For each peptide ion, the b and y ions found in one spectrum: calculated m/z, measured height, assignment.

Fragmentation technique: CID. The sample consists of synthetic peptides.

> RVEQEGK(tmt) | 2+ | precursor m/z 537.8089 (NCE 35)
256.177	9	b2+
257.143	3	b4++
345.703	1	y4++
376.276	15	y1+
385.219	66	b3+
410.224	2	y5++
433.297	100	y2+
459.758	37	y6++
513.278	15	b4+
562.340	16	y3+
642.321	54	b5+
690.398	66	y4+
699.342	7	b6+
819.441	23	y5+
918.509	93	y6+

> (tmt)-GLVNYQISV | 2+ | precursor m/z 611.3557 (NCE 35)
205.118	33	y2+
318.202	15	y3+
400.276	4	b2+
446.261	11	y4+
499.344	15	b3+
723.367	7	y6+
776.450	19	b5+
904.509	96	b6+
1017.593	100	b7+

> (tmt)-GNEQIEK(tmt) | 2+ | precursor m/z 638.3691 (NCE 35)
287.192	15	b1+
373.734	17	y4++
376.276	100	y1+
401.235	29	b2+
438.255	3	y5++
495.277	3	y6++
505.318	71	y2+
530.277	84	b3+
618.402	59	y3+
658.336	69	b4+
746.461	71	y4+
771.420	55	b5+
875.504	23	y5+
900.462	99	b6+
989.547	19	y6+

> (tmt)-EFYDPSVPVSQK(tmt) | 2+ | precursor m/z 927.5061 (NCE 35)
359.213	4	b1+
376.276	3	y1+
504.334	2	y2+
506.281	5	b2+
591.366	7	y3+
669.345	6	b3+
784.371	100	b4+
787.488	40	y5+
886.556	2	y6+
968.456	3	b6+
973.588	1	y7+
1067.525	15	b7+
1070.641	81	y8+
1185.668	4	y9+
1263.646	3	b9+
1348.731	3	y10+
1478.736	1	b11+
1495.799	3	y11+

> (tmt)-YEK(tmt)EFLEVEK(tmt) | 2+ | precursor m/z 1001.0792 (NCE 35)
376.276	49	y1+
393.234	5	b1+
505.318	39	y2+
522.276	18	b2+
578.326	2	b5++
604.387	58	y3+
634.868	6	b6++
699.389	25	b7++
733.429	24	y4+
740.445	50	y8++
748.924	14	b8++
804.966	32	y9++
813.445	25	b9++
846.513	27	y5+
879.534	28	b3+
993.582	27	y6+
1008.577	37	b4+
1122.624	28	y7+
1155.645	31	b5+
1268.729	34	b6+
1397.772	100	b7+
1479.882	35	y8+
1496.840	41	b8+
1608.925	19	y9+
1625.883	96	b9+

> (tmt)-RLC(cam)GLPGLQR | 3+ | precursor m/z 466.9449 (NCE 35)
175.119	18	y1+
193.639	5	b1++
250.181	1	b2++
285.672	37	y5++
303.178	3	y2+
330.197	4	b3++
358.707	24	b4++
386.271	2	b1+
415.249	30	b5++
416.262	8	y3+
450.740	5	y8++
473.283	20	y4+
492.287	49	b7++
499.355	3	b2+
548.829	67	b8++
570.336	100	y5+
612.858	64	b9++
683.420	5	y6+
716.407	4	b4+
740.441	5	y7+
829.492	11	b5+
900.472	2	y8+
983.566	5	b7+
1013.556	1	y9+
1096.650	3	b8+

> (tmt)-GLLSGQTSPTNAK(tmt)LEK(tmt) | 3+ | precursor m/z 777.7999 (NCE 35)
287.192	16	b1+
376.276	33	y1+
400.276	38	b2+
488.334	13	y4++
505.318	25	y2+
513.360	45	b3+
523.852	16	y5++
580.874	19	y6++
600.392	33	b4+
618.402	39	y3+
631.398	4	y7++
657.413	14	b5+
679.924	100	y8++
723.440	39	y9++
785.472	25	b6+
837.993	9	y11++
857.499	62	b13++
866.504	29	y12++
886.520	23	b7+
910.020	85	y13++
914.041	29	b14++
966.562	33	y14++
973.552	38	b8+
975.660	20	y4+
978.562	39	b15++
1023.104	7	y15++
1046.697	12	y5+
1070.604	9	b9+
1160.740	6	y6+
1171.652	6	b10+
1261.788	4	y7+
1285.695	6	b11+
1356.732	7	b12+
1358.841	19	y8+
1445.873	6	y9+
1546.921	3	y10+